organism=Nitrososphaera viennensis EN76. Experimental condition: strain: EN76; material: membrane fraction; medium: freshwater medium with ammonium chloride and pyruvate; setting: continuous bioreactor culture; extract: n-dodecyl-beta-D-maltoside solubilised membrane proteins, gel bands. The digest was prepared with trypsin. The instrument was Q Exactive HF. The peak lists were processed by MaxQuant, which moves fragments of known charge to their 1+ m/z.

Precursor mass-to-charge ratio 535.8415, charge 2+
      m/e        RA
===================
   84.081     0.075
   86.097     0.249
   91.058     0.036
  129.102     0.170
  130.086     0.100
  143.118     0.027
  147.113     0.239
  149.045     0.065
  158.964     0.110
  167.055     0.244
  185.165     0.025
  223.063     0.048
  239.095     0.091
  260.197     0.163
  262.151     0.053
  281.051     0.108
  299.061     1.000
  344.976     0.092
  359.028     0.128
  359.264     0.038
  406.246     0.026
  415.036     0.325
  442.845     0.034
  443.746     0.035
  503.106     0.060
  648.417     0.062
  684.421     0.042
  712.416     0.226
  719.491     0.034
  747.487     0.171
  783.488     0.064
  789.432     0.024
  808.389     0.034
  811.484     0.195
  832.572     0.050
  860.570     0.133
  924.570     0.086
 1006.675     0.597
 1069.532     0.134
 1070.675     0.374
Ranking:
1. VM(+15.99)RPLVVLK (90%)
Modifications: oxidation on M2
Elemental formula: C49H91N13O11S
Monoisotopic mass: 1069.6682 Da
Error: +0.3 ppm
Matched intensity: 42%
Bond coverage: 3 of 8
Protein match: DNA-directed RNA polymerase subunit beta (rpoB, A0A060HG39)
Organism: Nitrososphaera viennensis
Peak annotations:
- 147.113: y1
- 260.197: y2
- 359.264: y3
- 712.416: b6
- 811.484: b7
- 406.246: b7²⁺
- 924.570: b8
- 129.102: y1-H2O
- 130.086: y1-NH3
- 648.417: b6-CH4SO
- 747.487: b7-CH4SO
- 860.570: b8-CH4SO
- 684.421: a6
- 783.488: a7
- 1070.675: precursor
- 84.081: immonium K-NH3
- 86.097: immonium L/I